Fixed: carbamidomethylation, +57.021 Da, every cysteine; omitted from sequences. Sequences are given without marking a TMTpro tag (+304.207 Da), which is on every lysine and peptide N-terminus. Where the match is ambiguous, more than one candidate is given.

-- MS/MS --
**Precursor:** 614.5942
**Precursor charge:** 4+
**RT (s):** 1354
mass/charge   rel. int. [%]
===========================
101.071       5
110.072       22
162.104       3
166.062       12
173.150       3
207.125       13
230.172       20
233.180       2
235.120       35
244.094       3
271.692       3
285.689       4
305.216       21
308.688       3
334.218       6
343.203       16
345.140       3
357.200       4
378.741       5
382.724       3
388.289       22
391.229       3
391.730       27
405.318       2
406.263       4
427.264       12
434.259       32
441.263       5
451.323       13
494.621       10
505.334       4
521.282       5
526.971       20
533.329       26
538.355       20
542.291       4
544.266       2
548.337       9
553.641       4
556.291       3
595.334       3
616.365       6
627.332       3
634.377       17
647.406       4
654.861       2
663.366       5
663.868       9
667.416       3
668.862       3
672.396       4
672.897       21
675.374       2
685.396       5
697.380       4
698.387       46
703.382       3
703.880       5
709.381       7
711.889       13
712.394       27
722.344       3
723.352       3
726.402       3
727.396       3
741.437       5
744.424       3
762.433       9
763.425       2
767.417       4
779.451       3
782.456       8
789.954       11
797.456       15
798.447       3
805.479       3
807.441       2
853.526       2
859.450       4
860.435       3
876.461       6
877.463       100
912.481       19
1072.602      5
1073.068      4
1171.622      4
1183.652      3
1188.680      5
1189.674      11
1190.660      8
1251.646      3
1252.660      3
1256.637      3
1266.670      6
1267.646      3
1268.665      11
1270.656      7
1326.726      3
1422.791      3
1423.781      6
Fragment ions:
877.46	b(5)
698.39	y(3)
235.12	int PH
434.26	b(1)
533.33	b(2)
110.07	imm(H)
672.90	y(6)(2+)
305.22	intact tag
526.97	y(8)(3+)
538.36	y(2)
912.48	y(5)
634.38	b(3)
797.46	y(4)
207.13	int PH-CO
451.32	y(1)
789.95	y(8)(2+)
494.62	y(7)(3+)
762.43	b(4)
548.34	int KD
782.46	int DPHK
616.37	b(3)-H2O
101.07	imm(Q)
685.40	int HKD
505.33	a(2)
406.26	a(1)
859.45	b(5)-H2O
647.41	int KDV
553.64	b(9)(3+)
860.44	b(5)-NH3
244.09	int QD
744.42	b(4)-H2O
779.45	y(4)-H2O
345.14	int TQD
556.29	b(7)(2+)
807.44	int KDVC
Suggested sequence: EVTQDPHKDVCSK
P(correct): 0.99
PTMs: only the fixed ones | Theoretical neutral mass: 2454.3358 Da | Error: +4.8 ppm | Intensity explained: 58% | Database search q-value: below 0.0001 | Protein: Ankyrin-2 (Ank2, Q8C8R3) | Location: 2273-2285 | Precursor neutral mass: 2454.348 Da

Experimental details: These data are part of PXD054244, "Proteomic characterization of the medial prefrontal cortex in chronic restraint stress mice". The specimen is from Mus musculus. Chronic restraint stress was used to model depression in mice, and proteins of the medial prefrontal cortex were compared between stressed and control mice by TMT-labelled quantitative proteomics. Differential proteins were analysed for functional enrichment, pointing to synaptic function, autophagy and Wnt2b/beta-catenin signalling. Peptides were produced with trypsin as the protease. The experiment used Orbitrap Fusion Lumos as its mass spectrometer.